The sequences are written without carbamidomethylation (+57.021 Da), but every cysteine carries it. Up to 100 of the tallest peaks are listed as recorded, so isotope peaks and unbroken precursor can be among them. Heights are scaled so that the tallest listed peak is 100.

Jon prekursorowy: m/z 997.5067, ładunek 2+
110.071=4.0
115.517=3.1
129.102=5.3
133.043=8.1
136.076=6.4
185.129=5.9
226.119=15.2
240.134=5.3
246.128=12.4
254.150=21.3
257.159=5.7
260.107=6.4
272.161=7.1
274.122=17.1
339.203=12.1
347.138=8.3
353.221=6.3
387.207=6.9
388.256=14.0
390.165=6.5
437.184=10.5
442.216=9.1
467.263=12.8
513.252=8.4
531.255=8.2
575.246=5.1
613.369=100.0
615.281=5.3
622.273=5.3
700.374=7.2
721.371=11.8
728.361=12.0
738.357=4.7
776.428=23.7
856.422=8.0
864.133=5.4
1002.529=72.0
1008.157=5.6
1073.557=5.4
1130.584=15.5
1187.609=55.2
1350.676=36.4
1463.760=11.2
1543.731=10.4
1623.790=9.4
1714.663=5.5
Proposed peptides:
1. LASVCLYGGAPEYPQLQK (confidence 0.99)
Modifications: only the fixed ones | Intensity explained: 84%
Identified fragments: 388.256 y3, 613.369 y5, 776.428 y6, 1002.529 y8, 1073.557 y9, 1130.584 y10, 1187.609 y11, 1350.676 y12, 1463.760 y13, 1623.790 y14, 185.129 b2, 272.161 b3, 531.255 b5, 129.102 y1-18, 254.150 b3-18, 353.221 b4-18, 513.252 b5-18, 226.119 int. PQ, 246.128 int. CL-28, 260.107 int. VC, 274.122 int. CL, 339.203 int. PQL, 347.138 int. SVC, 390.165 int. PEY, 437.184 int. CLY, 467.263 int. PQLQ, 615.281 int. PEYPQ, 728.361 int. PEYPQL, 133.043 Imm-C(cam), 136.076 Imm-Y

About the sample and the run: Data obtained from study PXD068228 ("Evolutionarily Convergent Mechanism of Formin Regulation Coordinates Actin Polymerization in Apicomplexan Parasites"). Organism: Toxoplasma gondii ME49. Experimental condition: strain: ME49; extract: in-gel tryptic digest. Protein digestion was performed with trypsin. MS/MS acquired on Orbitrap Eclipse.